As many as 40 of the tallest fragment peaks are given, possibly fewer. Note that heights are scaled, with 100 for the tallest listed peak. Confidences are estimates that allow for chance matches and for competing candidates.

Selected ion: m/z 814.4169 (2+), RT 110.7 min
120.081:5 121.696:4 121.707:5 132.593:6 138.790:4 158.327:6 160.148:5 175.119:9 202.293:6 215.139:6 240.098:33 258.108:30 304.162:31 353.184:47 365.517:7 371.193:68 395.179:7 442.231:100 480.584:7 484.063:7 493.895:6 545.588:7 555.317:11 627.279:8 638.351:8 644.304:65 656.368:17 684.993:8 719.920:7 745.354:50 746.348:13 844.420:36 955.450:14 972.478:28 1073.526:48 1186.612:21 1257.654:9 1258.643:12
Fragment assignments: 175.119 [y1]; 304.162 [y2]; 644.304 [y5]; 745.354 [y6]; 844.420 [y7]; 972.478 [y8]; 1073.526 [y9]; 1186.612 [y10]; 1257.654 [y11]; 258.108 [b3]; 371.193 [b4]; 442.231 [b5]; 555.317 [b6]; 656.368 [b7]; 627.279 [y5-NH3]; 955.450 [y8-NH3]; 240.098 [b3-H2O]; 353.184 [b4-H2O]; 638.351 [b7-H2O]; 215.139 [int. TL]
Sequence: [+27.9949]-GATLALTQVTPQDER (prob. 0.90)
PTMs: formylation on the N-terminus
Calculated monoisotopic mass: 1626.8213 Da
Precursor mass error: -1.3 ppm
Matched intensity: 84%
Cleavages seen: 10 of 14
Protein: Cell surface glycoprotein MUC18 (MCAM, P43121)
Protein positions: 98-112
Neutral mass: 1626.819 Da

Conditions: Source organism: Homo sapiens. The sample: material: immortalized podocytes, streptavidin pulldown. The protease here was trypsin. The measurements were made on Orbitrap Fusion.